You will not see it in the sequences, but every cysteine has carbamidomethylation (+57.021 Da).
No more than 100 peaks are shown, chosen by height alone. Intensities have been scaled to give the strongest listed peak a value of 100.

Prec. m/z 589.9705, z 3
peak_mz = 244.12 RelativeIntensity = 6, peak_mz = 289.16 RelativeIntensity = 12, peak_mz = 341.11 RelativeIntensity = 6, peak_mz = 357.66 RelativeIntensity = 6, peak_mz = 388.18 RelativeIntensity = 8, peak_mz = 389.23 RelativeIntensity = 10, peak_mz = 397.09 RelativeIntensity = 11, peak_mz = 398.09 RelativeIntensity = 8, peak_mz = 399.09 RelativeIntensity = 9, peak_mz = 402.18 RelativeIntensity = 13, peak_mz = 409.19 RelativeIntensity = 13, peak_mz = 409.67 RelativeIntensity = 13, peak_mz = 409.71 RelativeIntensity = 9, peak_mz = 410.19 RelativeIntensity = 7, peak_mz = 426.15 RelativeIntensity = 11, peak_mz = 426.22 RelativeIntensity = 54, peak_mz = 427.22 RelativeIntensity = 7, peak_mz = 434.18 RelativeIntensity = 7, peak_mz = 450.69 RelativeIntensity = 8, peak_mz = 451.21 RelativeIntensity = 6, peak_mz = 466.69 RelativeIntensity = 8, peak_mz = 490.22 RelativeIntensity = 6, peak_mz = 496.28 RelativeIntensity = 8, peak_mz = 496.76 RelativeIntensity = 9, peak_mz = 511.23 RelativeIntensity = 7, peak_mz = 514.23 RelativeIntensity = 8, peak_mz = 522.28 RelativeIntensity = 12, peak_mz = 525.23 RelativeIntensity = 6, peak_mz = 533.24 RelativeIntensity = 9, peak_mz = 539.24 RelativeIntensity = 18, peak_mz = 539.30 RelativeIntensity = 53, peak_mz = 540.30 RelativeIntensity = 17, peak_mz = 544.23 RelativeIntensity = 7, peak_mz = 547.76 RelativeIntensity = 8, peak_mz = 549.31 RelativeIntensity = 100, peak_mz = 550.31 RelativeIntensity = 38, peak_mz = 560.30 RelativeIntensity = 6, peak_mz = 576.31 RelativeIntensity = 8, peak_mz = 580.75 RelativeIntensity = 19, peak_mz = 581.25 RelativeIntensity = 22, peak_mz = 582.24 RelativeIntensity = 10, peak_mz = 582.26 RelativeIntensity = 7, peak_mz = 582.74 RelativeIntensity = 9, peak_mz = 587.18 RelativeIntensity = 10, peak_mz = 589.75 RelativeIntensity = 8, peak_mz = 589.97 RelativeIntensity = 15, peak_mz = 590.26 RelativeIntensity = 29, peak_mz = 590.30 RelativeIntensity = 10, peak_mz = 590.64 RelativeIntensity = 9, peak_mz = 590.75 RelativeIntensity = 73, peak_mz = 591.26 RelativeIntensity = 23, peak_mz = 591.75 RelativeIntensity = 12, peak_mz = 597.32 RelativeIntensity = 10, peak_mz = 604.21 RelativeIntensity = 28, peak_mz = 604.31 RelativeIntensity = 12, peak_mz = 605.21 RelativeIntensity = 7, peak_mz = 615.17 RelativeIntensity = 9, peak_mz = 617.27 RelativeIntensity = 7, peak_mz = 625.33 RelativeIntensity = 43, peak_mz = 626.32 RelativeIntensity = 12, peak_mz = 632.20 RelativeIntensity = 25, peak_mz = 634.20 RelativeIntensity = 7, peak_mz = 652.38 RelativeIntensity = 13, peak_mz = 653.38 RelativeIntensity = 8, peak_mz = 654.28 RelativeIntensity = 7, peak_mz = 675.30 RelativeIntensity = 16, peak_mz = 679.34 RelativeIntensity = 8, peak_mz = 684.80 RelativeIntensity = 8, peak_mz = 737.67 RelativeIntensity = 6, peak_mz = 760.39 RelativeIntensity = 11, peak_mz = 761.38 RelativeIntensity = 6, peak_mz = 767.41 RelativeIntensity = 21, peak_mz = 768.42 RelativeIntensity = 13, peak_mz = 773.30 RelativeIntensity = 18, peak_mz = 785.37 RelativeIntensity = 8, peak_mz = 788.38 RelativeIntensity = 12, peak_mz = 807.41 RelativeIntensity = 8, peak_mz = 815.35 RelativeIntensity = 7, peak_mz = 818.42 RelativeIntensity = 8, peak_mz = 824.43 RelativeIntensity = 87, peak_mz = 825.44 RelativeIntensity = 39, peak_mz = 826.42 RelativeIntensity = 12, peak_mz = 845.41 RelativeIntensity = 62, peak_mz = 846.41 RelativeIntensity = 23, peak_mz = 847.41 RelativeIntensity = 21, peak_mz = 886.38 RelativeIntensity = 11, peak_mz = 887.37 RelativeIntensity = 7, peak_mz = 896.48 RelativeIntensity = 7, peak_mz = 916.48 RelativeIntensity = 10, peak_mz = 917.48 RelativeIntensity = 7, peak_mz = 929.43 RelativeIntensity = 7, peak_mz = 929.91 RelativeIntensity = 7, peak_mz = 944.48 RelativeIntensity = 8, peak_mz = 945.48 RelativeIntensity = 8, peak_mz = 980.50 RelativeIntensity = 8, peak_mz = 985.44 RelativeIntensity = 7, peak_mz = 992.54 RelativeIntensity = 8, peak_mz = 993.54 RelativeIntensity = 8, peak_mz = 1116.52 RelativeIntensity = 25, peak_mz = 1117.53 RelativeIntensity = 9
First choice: LRPEEYGVGDLIHNR [0.99]
Modified residues: none
Theoretical neutral mass: 1766.9064 Da
Error: -9.4 ppm
Intensity explained: 40%
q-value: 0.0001
Neutral mass: 1766.890 Da
Cleavage: one end was not made by the enzyme
Order taken from the database: L1-E4, N14-R15
Interpreted peaks:
m/z 289.16: y2
m/z 409.19: y3-NH3
m/z 410.19: y3-NH3 13C
m/z 426.22: y3
m/z 427.22: y3 13C
m/z 496.28: b4
m/z 522.28: y4-NH3
m/z 539.30: y4
m/z 540.30: y4 13C
m/z 589.97: parent+++
m/z 590.30: parent+++ 13C
m/z 590.64: parent+++ 13C2
m/z 625.33: b5
m/z 626.32: b5 13C
m/z 652.38: y5
m/z 760.39: a6
m/z 767.41: y6
m/z 768.42: y6 13C
m/z 788.38: b6
m/z 807.41: y7-NH3
m/z 824.43: y7
m/z 845.41: b7
m/z 846.41: b7 13C
m/z 847.41: b7 13C2
m/z 916.48: a8
m/z 944.48: b8
m/z 945.48: b8 13C
m/z 980.50: y9
m/z 1116.52: b10
m/z 1117.53: b10 13C

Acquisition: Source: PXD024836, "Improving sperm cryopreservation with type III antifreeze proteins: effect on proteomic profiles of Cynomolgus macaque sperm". Experimental condition: organism: Macaca fascicularis; material: sperm. Protein cleavage by trypsin. Acquisition was done on timsTOF Pro.